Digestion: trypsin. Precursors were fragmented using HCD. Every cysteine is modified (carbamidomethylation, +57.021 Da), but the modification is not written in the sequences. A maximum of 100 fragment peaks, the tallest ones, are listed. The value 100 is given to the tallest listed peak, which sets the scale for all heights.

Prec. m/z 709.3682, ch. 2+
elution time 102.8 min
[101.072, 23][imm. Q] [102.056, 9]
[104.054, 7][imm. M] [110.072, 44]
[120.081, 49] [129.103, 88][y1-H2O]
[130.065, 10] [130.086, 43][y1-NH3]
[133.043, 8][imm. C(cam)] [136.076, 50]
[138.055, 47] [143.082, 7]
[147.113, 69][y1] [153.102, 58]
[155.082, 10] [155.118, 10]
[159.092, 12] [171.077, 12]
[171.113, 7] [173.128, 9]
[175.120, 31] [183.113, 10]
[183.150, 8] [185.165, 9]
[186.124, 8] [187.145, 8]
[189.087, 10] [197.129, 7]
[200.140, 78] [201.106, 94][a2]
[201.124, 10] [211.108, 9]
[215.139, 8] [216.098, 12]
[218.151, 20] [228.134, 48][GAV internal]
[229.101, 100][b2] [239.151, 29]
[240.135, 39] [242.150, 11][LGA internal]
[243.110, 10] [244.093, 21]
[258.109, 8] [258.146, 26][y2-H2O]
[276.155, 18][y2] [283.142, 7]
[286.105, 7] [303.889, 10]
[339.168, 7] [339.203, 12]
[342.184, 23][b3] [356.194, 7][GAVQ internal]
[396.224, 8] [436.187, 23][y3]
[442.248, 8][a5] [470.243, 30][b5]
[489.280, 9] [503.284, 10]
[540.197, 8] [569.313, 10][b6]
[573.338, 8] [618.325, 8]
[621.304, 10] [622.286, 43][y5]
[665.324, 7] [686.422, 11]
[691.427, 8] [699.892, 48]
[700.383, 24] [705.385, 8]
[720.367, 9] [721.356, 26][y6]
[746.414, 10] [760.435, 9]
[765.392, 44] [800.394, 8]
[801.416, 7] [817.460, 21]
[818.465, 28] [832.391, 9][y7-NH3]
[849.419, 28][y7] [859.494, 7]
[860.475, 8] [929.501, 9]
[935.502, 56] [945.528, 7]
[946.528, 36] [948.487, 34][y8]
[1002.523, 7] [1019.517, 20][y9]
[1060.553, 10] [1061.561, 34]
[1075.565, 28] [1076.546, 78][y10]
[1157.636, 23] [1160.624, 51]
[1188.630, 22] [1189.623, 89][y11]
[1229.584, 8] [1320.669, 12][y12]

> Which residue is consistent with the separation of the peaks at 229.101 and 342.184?
Difference 113.083, in line with leucine or isoleucine (L/I) (residue mass 113.084).

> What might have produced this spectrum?
1) PMLGAVQVSVCQ[+0.9840]K, 0.90

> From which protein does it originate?
Alpha-2-macroglobulin-like protein 1 (A2ML1, A8K2U0), residues 249 to 261.